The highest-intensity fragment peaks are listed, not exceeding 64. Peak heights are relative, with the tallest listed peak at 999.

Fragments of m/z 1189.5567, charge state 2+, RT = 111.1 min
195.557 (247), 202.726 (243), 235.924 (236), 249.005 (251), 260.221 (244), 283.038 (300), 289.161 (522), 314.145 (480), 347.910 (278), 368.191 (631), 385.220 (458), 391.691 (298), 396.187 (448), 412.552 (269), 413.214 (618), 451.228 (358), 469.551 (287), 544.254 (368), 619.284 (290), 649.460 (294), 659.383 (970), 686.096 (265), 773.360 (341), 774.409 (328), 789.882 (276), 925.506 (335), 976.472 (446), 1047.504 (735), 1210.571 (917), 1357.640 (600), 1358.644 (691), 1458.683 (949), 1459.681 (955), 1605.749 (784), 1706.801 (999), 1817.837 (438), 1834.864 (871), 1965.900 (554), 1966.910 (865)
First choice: AGANVMQTFTFYASDDKLENR, probability 99%
PTMs: none
Mass error: -0.8 ppm
Share of listed intensity explained: 74%
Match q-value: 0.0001
Peak assignments:
195.557 247 n/a
202.726 243 n/a
235.924 236 n/a
249.005 251 n/a
260.221 244 n/a
283.038 300 n/a
289.161 522 y2
314.145 480 b4
347.910 278 n/a
368.191 631 n/a
385.220 458 a5
391.691 298 n/a
396.187 448 b5-NH3
412.552 269 n/a
413.214 618 b5
451.228 358 n/a
469.551 287 n/a
544.254 368 b6
619.284 290 n/a
649.460 294 n/a
659.383 970 y5
686.096 265 n/a
773.360 341 b8
774.409 328 y6
789.882 276 n/a
925.506 335 n/a
976.472 446 y8
1047.504 735 y9
1210.571 917 y10
1357.640 600 y11
1358.644 691 y11 isotope
1458.683 949 y12
1459.681 955 y12 isotope
1605.749 784 y13
1706.801 999 y14
1817.837 438 y15-NH3
1834.864 871 y15
1965.900 554 y16
1966.910 865 y16 isotope

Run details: In terms of species, the sample is from Sparus aurata. Cleaved with trypsin. Instrument: Q Exactive.